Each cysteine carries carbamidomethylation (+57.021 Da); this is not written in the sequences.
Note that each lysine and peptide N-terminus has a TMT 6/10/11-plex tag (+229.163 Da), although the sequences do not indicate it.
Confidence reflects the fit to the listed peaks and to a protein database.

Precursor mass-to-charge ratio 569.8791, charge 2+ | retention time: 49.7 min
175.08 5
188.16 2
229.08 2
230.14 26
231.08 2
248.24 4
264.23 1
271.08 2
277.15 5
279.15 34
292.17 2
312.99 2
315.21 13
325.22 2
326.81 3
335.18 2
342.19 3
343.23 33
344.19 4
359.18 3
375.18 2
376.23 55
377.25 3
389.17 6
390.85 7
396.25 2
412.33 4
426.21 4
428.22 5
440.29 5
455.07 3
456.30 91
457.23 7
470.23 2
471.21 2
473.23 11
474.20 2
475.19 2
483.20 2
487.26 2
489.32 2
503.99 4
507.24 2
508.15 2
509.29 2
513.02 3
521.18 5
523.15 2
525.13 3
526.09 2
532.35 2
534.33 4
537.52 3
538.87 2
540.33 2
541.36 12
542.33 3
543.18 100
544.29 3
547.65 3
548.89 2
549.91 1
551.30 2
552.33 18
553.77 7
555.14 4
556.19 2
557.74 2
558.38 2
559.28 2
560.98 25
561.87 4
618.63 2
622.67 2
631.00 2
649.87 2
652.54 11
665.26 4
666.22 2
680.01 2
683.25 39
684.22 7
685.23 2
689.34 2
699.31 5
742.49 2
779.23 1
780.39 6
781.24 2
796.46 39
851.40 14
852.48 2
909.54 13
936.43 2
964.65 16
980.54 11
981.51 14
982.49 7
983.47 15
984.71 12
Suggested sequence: ILPVQAIR
Chance of being right: 99%
Mods: only the fixed ones; Formula: C50[13C]4H96N13[15N]O12; Share of listed intensity explained: 38%; Cleavages seen: 6 of 7; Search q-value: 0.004; Order not fixed by the main ion series: P3-V4
What each peak is: 456.30: b2, 796.46: y7, 683.25: y6, 343.23: b1, 560.98: prec-H2O^2, 964.65: b7, 851.40: b6, 315.21: a1, 652.54: b4, 457.23: b2+i, 684.22: y6+i, 780.39: b5, 428.22: a2, 175.08: y1, 359.18: y3, 852.48: b6+i, 487.26: y4, 781.24: b5+i

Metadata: Origin (species): Homo sapiens. Protease for the digest: trypsin. Peptide fragmentation: CID. Fragment m/z values are accurate only to about 0.5.